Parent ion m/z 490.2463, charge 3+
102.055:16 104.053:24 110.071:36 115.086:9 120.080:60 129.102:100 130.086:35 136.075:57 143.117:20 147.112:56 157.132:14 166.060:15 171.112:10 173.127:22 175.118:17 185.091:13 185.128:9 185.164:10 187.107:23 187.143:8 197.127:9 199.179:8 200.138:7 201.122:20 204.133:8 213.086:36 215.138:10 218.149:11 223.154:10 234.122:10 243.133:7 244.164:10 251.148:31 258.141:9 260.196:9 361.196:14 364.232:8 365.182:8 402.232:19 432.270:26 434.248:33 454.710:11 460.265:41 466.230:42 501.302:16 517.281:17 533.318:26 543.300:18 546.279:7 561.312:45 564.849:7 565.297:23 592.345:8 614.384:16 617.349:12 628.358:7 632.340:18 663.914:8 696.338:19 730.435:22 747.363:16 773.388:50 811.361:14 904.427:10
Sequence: RFGVTPDMVTM(ox)AK [confident]
Elemental formula: C63H105N17O19S2
Calculated monoisotopic mass: 1467.7214 Da
Explained intensity: 56%
Cleavages seen: 10 of 12
Neutral mass: 1467.717 Da
Assigned peaks: y1 at 147.112, y2 at 218.149, y3 at 365.182, y4 at 466.230, y5 at 565.297, y6 at 696.338, y7 at 811.361, y8^2+ at 454.710, b3 at 361.196, b4 at 460.265, b5 at 561.312, b7 at 773.388, b8 at 904.427, y1-18 at 129.102, y1-17 at 130.086, y2-18 at 200.138, y2-17 at 201.122, y4-64 at 402.232, y5-64 at 501.302, y6-64 at 632.340, y7-64 at 747.363, b5-18 at 543.300, a4 at 432.270, a5 at 533.318, GVT internal at 258.141, Imm-M at 104.053, Imm-F at 120.080

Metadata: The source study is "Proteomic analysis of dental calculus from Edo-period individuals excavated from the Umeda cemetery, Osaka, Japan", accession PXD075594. Conditions of this sample: organism: Homo sapiens; material: dental calculus (archaeological). The digest was prepared with trypsin. These are HCD spectra acquired on Q Exactive Plus.